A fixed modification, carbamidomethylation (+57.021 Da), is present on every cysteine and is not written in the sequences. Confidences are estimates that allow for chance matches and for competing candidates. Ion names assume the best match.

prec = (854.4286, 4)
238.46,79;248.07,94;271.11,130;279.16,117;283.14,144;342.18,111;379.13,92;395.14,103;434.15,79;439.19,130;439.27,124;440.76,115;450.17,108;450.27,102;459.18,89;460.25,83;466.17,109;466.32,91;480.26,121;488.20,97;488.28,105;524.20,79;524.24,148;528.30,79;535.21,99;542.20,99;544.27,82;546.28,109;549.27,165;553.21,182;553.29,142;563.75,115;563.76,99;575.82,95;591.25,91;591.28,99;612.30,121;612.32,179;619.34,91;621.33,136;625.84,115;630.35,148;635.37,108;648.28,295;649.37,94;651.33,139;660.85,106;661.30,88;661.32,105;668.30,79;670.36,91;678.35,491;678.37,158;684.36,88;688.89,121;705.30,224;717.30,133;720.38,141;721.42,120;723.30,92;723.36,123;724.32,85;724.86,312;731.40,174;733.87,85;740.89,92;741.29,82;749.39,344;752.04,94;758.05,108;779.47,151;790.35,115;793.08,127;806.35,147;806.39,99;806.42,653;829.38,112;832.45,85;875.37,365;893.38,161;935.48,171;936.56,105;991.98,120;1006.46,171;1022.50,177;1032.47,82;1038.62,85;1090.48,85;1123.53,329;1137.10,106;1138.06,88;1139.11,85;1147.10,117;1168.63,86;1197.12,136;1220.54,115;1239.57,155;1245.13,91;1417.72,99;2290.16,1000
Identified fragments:
b2: 248.07
b3: 395.14
y4: 450.27
b4: 466.17
b5: 553.21
y6: 621.33
b6-H2O: 648.28
y14-H2O++: 661.30
y7-NH3: 661.32
y7: 678.35
b7-H2O: 705.30
b7: 723.30
y8: 749.39
b8-H2O: 806.35
y9: 806.42
b9-H2O: 893.38
y21++: 991.98
b10-H2O: 1006.46
y11: 1022.50
y12: 1123.53
y13-H2O: 1220.54
y24: 2290.16
Proposed peptides:
* CSFASLGTSITPPLTGLSLTATDTSEGAGGNGFVK: 0.90
Mods: only the fixed ones; Molecular formula: C147H236N38O53S; Theoretical neutral mass: 3413.6661 Da; Precursor mass error: +5.6 ppm; Intensity explained: 37%; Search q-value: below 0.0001; Residues whose order the peaks leave open: C1-S2, L6-G7, T8-T11, P12-L14, T15-D23, S25-E26, G30-N31, G32-K35

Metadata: The sample was taken from Chryseobacterium nematophagum. Conditions of this sample: material: culture supernatant (secreted proteins); genotype: wild type; time: overnight culture; extract: TCA precipitation. The peptides come from proteins digested with trypsin. Instrument for these spectra: timsTOF HT.